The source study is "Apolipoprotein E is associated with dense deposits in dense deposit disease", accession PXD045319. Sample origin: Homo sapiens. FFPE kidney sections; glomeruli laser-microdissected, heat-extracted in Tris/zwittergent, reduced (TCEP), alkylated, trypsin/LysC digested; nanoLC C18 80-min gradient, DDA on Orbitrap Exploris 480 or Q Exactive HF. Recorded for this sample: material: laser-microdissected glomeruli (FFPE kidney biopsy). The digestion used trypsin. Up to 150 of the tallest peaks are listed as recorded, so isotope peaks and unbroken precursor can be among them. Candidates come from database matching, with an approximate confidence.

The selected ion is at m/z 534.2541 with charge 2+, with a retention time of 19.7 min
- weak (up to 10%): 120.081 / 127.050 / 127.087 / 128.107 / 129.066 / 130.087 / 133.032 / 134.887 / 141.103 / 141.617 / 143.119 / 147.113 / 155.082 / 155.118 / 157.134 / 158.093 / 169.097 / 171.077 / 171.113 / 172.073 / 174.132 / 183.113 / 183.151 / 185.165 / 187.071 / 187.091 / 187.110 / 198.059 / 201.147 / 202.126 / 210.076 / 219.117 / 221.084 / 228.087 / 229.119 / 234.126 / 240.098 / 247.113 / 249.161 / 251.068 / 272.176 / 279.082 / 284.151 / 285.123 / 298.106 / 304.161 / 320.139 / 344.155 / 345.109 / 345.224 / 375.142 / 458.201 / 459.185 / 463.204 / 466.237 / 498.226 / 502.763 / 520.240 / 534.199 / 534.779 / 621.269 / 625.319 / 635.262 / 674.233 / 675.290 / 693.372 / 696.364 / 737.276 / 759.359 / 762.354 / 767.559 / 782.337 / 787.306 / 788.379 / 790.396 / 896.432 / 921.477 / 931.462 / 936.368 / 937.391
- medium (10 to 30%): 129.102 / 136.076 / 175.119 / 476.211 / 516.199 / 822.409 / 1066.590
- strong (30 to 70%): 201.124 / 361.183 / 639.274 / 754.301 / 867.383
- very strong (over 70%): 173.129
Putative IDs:
  TVIDYN[Deamidated]GER	0.99
Elemental formula: C45H70N12O18; Calculated mass: 1066.4931 Da; Precursor mass error: +0.5 ppm; Backbone bonds with an ion: 7 of 8; Protein match: Protein disulfide-isomerase (P4HB, P07237)
Annotation: 136.076 imm. Y; 158.093 y1-NH3; 173.129 a2; 174.132 a2 13C; 175.119 y1; 183.113 b2-H2O; 187.071 internal-GE; 201.124 b2; 202.126 b2 13C; 229.119 internal-ID; 304.161 y2; 320.139 y5^2; 344.155 y3-NH3; 361.183 y3; 458.201 y4-H2O; 459.185 y4-NH3; 476.211 y4; 621.269 y5-H2O; 639.274 y5; 737.276 y6-NH3; 754.301 y6; 867.383 y7